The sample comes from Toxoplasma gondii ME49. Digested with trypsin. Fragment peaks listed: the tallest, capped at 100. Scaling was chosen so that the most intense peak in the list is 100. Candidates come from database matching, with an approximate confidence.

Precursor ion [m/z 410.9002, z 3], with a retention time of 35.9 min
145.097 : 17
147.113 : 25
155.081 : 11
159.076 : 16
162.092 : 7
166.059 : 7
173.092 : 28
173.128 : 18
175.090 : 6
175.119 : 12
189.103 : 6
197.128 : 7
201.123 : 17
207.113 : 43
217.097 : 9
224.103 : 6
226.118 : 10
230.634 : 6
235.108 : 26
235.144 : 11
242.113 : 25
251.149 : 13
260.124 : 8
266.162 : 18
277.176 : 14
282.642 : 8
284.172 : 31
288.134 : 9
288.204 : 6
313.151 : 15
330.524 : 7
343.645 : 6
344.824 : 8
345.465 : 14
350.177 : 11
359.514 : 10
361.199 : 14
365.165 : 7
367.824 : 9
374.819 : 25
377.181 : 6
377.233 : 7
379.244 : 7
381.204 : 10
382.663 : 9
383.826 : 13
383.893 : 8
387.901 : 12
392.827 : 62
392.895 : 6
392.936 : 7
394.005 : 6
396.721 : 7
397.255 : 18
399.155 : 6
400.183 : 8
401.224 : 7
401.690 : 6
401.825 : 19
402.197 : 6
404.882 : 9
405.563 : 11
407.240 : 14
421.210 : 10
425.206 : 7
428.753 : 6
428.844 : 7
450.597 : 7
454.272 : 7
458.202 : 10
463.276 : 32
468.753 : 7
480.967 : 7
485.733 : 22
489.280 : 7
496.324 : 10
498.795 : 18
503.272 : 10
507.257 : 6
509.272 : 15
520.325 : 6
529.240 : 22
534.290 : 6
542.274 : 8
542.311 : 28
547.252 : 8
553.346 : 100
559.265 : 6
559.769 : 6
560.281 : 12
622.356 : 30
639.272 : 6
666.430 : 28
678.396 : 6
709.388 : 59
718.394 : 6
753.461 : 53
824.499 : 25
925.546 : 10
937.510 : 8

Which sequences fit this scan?
FSATASLGVIHK
Confidence in the match: 0.99
Alternative assignments: none

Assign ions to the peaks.
y1+ 147.113, a2+ 207.113, b2-H2O+ 217.097, b2+ 235.108, SAT-H2O internal 242.113, SAT internal 260.124, y2-H2O+ 266.162, y5++ 277.176, y2+ 284.172, b3-H2O+ 288.134, y7++ 377.233, y3-H2O+ 379.244, y3+ 397.255, GVIH internal 407.240, y9-H2O++ 454.272, y9++ 463.276, y4+ 496.324, y10++ 498.795, y11++ 542.311, b6-H2O+ 547.252, y5+ 553.346, y6+ 666.430, y7+ 753.461, y8+ 824.499, y9+ 925.546